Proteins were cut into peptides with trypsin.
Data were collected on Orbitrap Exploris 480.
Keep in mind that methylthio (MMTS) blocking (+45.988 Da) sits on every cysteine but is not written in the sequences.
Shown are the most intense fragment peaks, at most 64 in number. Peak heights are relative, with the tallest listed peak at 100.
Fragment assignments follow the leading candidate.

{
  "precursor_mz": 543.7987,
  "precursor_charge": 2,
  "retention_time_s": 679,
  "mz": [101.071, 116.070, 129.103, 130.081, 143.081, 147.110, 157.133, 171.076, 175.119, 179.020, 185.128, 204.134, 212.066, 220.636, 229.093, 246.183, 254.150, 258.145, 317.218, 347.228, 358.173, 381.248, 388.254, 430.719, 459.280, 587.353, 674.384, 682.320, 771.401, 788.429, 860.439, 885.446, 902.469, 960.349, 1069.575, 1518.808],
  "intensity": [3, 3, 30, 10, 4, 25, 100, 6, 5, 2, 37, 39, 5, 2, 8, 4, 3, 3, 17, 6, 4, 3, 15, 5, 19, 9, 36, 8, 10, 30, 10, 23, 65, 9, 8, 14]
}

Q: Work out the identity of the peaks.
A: 101.071 [immonium Q], 129.103 [y1-H2O], 143.081 [internal-AA], 157.133 [a2], 185.128 [b2], 204.134 [y2], 229.093 [internal-NN], 317.218 [y3], 358.173 [internal-SQAA], 388.254 [y4], 587.353 [y6], 674.384 [y7], 682.320 [b7-NH3], 771.401 [y8-NH3], 788.429 [y8], 885.446 [y9-NH3], 902.469 [y9]

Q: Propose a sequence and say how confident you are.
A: ALNNSQAALGK
Posterior probability: 0.99
Close rivals: nothing close

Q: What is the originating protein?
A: Fructose-bisphosphate aldolase (EOD39_18694, A0A444V081, Acipenser ruthenus), residues 182 to 192 (other genes whose proteins hold it: 1).

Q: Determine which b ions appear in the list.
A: b2.

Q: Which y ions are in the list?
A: y2, y3, y4, y6, y7, y8 and y9.

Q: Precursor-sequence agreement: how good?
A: -0.1 ppm, based on a calculated m/z of 543.7987.